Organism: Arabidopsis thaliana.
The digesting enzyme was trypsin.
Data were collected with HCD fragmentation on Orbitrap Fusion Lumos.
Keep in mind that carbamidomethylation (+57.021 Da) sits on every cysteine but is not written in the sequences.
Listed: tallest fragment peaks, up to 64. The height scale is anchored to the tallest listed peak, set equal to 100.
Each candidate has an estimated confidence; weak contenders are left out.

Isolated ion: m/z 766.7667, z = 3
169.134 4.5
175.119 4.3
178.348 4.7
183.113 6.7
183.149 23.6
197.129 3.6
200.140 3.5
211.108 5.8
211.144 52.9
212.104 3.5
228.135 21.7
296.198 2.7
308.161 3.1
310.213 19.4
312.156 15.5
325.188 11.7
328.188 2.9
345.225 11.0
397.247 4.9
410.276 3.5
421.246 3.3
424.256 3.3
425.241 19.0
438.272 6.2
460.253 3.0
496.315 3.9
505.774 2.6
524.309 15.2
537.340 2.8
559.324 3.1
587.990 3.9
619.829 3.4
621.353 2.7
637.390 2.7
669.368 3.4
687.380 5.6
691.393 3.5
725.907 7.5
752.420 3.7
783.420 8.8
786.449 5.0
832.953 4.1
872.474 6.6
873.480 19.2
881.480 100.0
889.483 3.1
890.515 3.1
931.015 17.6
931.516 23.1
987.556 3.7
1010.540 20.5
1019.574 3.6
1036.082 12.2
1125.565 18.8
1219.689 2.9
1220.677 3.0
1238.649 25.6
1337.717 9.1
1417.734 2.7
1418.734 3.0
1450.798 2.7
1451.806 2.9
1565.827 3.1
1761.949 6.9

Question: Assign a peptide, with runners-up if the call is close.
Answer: INPLVPVDLVIDHSVQVDVAR
Match probability: 99%
Not ruled out: -

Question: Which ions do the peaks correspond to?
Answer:
169.13  VP-CO internal
175.12  y1
183.15  PL-CO internal
197.13  VP internal
200.14  a2
211.11  b2-NH3
211.14  PL internal
212.10  NP internal
228.14  b2
296.20  VPV internal
308.16  b3-NH3
310.21  PLV internal
312.16  PVD internal
325.19  b3
328.19  VDL internal
345.23  y3
410.28  a4
421.25  b4-NH3
424.26  NPLV internal
425.24  PVDL internal
438.27  b4
460.25  y4
505.77  y9^2+
524.31  PVDLV internal
537.34  b5
559.32  y5
619.83  y11^2+
637.39  PVDLVI internal
669.37  y12^2+
687.38  y6
725.91  y13^2+
783.42  y14^2+
786.45  y7
832.95  y15^2+
872.47  y16-H2O^2+
873.48  y8
881.48  y16^2+
931.02  y17^2+
931.52  y17^2+ 13C
987.56  y18^2+
1010.54  y9
1036.08  y19^2+
1125.57  y10
1238.65  y11
1337.72  y12
1450.80  y13
1451.81  y13 13C
1565.83  y14
1761.95  y16

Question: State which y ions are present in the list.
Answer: y1, y3, y4, y5, y6, y7, y8, y9, y10, y11, y12, y13, y14, y15, y16, y17, y18 and y19.

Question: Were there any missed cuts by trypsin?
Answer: No missed cleavages.